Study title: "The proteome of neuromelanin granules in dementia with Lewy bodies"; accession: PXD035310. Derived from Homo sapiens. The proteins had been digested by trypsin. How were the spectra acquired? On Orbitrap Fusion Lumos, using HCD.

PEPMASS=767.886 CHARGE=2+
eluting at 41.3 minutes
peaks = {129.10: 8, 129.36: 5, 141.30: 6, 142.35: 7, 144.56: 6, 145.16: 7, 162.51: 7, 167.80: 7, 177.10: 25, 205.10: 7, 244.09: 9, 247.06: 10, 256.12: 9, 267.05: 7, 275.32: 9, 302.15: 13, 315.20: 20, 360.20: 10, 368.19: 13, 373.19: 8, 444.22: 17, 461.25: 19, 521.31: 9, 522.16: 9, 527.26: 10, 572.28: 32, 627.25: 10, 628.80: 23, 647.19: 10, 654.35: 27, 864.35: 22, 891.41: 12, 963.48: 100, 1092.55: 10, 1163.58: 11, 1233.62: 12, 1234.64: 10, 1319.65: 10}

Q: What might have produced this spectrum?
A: (+57.02)-FPAAQPPDPNQPAK
Reliability: fairly confident, 85%

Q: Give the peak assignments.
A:
| m/z | ion |
|---|---|
| 129.10 | y1-H2O |
| 177.10 | a1 |
| 205.10 | b1 |
| 302.15 | b2 |
| 315.20 | y3 |
| 368.19 | internal-PAAQ |
| 373.19 | b3 |
| 444.22 | b4 |
| 572.28 | b5 |
| 654.35 | y6 |
| 963.48 | y9 |
| 1233.62 | y12 |

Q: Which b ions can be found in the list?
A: b1, b2, b3, b4 and b5.

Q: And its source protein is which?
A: Dematin (DMTN, Q08495), residues 173 to 186.

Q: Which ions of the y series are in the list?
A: y3, y6, y9 and y12.

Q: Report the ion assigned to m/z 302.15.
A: The ion b2 gives the peak at m/z 302.15; it corresponds to the first 2 residues (FP), charge 1+.